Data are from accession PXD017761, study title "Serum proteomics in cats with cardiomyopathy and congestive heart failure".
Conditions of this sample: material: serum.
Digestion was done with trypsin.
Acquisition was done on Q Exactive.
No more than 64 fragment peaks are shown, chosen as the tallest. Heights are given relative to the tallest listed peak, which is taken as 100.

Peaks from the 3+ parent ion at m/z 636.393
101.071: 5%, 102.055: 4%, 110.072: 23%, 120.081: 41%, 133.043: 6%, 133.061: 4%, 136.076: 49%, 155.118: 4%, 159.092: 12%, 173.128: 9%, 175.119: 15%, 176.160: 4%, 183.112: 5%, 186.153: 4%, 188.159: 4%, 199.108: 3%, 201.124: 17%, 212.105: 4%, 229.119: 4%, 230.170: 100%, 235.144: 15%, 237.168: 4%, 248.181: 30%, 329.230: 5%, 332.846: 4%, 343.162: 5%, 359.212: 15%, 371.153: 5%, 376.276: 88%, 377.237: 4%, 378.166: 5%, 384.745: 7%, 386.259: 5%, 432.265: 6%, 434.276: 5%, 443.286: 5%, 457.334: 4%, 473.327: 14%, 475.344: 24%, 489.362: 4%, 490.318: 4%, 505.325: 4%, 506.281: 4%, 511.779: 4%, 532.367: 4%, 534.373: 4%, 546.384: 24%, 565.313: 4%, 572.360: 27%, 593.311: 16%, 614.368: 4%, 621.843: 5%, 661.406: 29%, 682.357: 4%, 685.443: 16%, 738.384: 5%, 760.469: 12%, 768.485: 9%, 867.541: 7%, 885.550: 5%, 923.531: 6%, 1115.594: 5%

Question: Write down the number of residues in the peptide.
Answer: Its length is 13 residues.

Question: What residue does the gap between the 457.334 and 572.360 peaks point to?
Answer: A residue mass of 115.027, that of aspartate (D), matches the observed gap of 115.026.

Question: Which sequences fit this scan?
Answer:
1) VK[TMT6plex]DLVTVYVDAVK[TMT6plex] 99%

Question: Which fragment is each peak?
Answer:
mz,ion
136.076,imm. Y
230.170,cleaved tag
376.276,y1
378.166,int(YVD)
434.276,b6-H2O^2+
443.286,b6^2+
457.334,b2
475.344,y2
546.384,y3
572.360,b3
661.406,y4
685.443,b4
760.469,y5
867.541,b6-H2O
885.550,b6
923.531,y6

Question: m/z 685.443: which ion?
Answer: m/z 685.443: b4, the first 4 residues (VKDL), charge 1+.